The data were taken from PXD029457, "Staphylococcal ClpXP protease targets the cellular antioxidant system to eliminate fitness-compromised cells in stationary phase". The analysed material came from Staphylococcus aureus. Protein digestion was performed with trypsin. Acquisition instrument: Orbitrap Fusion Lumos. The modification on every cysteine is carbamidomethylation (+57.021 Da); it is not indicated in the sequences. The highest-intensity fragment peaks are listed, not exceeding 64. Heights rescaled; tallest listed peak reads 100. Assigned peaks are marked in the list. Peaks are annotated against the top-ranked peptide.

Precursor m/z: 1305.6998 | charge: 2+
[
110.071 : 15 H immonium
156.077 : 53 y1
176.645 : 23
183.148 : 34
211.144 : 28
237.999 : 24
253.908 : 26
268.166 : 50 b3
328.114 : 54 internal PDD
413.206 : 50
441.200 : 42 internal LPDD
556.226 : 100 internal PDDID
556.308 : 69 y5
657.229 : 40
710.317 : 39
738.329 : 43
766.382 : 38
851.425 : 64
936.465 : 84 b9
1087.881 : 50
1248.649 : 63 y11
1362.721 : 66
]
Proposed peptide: AVPLPDDIDLSIISYTELVTVSLH 0.60
Precursor neutral mass: 2609.385 Da